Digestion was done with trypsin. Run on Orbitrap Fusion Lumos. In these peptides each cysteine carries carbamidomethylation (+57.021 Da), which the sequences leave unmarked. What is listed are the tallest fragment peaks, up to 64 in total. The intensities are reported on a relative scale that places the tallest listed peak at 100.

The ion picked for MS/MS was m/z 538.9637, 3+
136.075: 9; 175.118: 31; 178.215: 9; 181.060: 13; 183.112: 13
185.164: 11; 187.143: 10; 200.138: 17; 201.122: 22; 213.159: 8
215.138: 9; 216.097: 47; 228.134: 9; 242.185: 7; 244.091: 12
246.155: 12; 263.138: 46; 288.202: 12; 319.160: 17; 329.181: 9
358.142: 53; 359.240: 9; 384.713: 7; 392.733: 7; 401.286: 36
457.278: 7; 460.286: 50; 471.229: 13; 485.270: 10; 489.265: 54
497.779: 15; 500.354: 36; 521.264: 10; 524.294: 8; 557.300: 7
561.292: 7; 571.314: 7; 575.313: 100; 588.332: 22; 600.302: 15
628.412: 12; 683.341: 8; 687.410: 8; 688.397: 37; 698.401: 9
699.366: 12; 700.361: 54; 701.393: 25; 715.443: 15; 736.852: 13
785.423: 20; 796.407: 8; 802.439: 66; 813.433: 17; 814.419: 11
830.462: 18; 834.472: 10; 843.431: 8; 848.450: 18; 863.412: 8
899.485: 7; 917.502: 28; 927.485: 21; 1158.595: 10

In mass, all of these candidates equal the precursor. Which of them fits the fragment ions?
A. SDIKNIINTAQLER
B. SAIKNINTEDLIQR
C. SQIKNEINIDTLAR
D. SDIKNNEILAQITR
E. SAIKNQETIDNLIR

Candidate C.

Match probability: 0.99
Fragment matches:
175.118  y1
246.155  y2
359.240  y3
460.286  y4
575.313  y5
688.397  y6
802.439  y7
1158.595  y10
216.097  b2
329.181  b3
457.278  b4
571.314  b5
700.361  b6
927.485  b8
557.300  y5-H2O
683.341  b6-NH3
796.407  b7-NH3
187.143  int TL-CO
200.138  int IN-CO
215.138  int TL
228.134  int IN
242.185  int IK
244.091  int NE
485.270  int IKNE